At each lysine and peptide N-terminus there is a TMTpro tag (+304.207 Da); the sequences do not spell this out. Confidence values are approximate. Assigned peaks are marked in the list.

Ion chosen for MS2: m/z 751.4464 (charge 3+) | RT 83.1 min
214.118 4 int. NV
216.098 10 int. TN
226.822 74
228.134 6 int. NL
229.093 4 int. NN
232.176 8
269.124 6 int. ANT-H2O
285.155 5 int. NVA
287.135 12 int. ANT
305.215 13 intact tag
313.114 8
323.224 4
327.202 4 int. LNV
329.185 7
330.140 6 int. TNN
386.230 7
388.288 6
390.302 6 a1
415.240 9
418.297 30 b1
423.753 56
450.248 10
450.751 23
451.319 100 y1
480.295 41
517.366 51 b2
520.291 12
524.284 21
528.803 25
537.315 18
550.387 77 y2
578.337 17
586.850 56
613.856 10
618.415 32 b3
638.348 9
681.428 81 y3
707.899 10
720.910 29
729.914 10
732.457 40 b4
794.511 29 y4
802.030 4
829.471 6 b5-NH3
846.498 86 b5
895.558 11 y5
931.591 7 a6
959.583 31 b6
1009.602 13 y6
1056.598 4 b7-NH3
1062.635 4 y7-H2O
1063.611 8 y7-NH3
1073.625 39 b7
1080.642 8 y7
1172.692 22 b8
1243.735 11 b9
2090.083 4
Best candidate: IVTNNLNVANTLMVK 99%
Formula: C87[13C]14H176N22[15N]4O28S; Calculated mass: 2251.3219 Da; Precursor mass error: -2.0 ppm; Bond coverage: 14 of 14; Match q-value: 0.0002; Neutral mass: 2251.317 Da; Order taken from the database: none

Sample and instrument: Proteolysis: trypsin. Spectra were acquired on Orbitrap Fusion Lumos.